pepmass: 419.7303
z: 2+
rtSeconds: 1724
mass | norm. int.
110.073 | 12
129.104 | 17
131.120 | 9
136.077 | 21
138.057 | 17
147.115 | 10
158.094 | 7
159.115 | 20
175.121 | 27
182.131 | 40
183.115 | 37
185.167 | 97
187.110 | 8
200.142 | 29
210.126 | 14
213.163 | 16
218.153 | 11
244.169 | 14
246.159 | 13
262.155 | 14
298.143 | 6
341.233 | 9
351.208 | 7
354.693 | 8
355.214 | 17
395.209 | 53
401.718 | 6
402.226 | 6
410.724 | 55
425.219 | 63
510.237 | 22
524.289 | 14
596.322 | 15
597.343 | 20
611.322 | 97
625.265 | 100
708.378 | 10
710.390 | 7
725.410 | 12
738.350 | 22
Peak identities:
y1+: 175.121
y2+: 262.155
y3+: 425.219
y4+: 524.289
y5+: 611.322
y6+: 710.390
y1-NH3+: 158.094
b2-H2O+: 210.126
b3-NH3+: 298.143
a2+: 200.142
p-H2O++: 410.724
imm Y: 136.077
First choice: QVSVYSR
Confidence: confident
Runners-up: none found
Chemical formula: C36H59N11O12; Monoisotopic mass: 837.4345 Da; Error: +13.8 ppm; Cleavages seen: 6 of 6; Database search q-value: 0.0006

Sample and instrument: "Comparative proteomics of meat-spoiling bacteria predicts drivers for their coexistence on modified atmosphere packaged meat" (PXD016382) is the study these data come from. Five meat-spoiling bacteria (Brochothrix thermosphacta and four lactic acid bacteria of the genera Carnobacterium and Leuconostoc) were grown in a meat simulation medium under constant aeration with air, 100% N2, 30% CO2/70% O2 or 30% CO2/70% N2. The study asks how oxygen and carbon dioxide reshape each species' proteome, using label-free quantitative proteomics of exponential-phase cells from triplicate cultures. Sample conditions: material: bacterial cells; medium: meat simulation medium; time: exponential growth phase. Enzyme: trypsin. Instrument: Q Exactive HF-X (fragmentation by HCD).